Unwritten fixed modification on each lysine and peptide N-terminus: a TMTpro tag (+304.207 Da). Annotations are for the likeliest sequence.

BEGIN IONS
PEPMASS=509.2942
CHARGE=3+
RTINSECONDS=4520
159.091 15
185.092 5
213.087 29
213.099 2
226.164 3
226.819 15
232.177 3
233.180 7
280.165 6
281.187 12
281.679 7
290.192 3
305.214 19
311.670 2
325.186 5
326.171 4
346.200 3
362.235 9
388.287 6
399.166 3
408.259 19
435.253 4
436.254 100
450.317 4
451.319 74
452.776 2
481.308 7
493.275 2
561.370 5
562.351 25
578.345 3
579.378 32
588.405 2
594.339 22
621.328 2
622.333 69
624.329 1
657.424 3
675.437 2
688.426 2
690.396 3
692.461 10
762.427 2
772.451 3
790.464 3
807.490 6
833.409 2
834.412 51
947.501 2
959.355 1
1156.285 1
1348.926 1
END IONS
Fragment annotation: 159.091 (immonium W); 185.092 (int PD-28); 213.087 (int PD); 226.164 (y1^2); 281.679 (y2-17^2); 290.192 (y2^2); 305.214 (tag ion); 326.171 (int PDL); 399.166 (int WPD); 408.259 (a1); 436.254 (b1); 451.319 (y1); 452.776 (y5^2); 561.370 (y2-18); 562.351 (y2-17); 579.378 (y2); 594.339 (a2); 622.333 (b2); 675.437 (y3-17); 692.461 (y3); 790.464 (y4-17); 807.490 (y4); 834.412 (b4); 947.501 (b5)
Peptide call: MWPDLQK
Reliability: 99%
Alternatives: n/a
Modifications: only the fixed ones
Formula: C58[13C]14H114N12[15N]4O17S
Calculated monoisotopic mass: 1524.8620 Da
Error: -0.8 ppm
Matched intensity: 82%
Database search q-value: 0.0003

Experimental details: Digestion of the proteins employed trypsin. Measured on Orbitrap Fusion Lumos.